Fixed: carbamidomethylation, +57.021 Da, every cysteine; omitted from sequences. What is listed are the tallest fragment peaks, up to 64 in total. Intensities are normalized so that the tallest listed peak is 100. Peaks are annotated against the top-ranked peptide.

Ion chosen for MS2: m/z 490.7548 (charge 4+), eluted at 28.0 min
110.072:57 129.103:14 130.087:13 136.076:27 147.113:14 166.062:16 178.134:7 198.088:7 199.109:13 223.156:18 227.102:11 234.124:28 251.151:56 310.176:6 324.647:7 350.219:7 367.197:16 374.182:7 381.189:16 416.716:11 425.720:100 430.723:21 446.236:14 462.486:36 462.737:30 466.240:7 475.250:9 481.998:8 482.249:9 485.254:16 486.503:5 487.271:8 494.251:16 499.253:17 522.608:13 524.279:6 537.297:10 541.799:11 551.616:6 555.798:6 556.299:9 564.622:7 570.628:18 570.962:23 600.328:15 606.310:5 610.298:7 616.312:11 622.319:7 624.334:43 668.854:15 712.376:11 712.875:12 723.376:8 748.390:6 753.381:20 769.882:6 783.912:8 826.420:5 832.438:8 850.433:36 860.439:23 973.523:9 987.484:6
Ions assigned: 147.113 -> y1 +K | 310.176 -> y2 +Y | 367.197 -> y3 +G | 537.297 -> y5 +GL | 624.334 -> y6 +S | 753.381 -> y7 +E | 850.433 -> y8 +P | 425.720 -> y8^2 | 987.484 -> y9 +H | 494.251 -> y9^2 | 600.328 -> y11^2 +VL | 712.376 -> y13^2 +SH | 522.608 -> y15^3 +AA | 551.616 -> y16^3 +S | 570.628 -> y17^3 +G | 616.312 -> y18^3 +H | 462.486 -> y18^4 | 251.151 -> b2 +LH | 466.240 -> b5 +GSA | 381.189 -> b8^2 +ASH | 860.439 -> b9 +V | 430.723 -> b9^2 | 973.523 -> b10 +L | 487.271 -> b10^2 | 555.798 -> b11^2 +H | 668.854 -> b13^2 +PE | 446.236 -> b13^3 | 475.250 -> b14^3 +S | 129.103 -> y1-H2O | 130.087 -> y1-NH3 | 416.716 -> y8-H2O^2 | 606.310 -> b7-H2O | 223.156 -> a2 | 486.503 -> parent-NH3^4 | 199.109 -> internal-PE-CO | 227.102 -> internal-PE | 350.219 -> internal-HVL | 110.072 -> Imm-H | 136.076 -> Imm-Y | 462.737 -> y18^4 M+1 | 570.962 -> y17^3 M+1 | 712.875 -> y13^2 M+1
Putative peptide: LHGSAASHVLHPESGLGYK 0.99
Molecular formula: C87H134N26O26 | Calculated monoisotopic mass: 1958.9963 Da | Matched intensity: 79% | Source protein: Terminal nucleotidyltransferase 5B (TENT5B, Q96A09) | Residues: 106-124 | Measured neutral mass: 1958.990 Da

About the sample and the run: The biological source of the sample is Homo sapiens. Digest: trypsin. Fragmentation = HCD.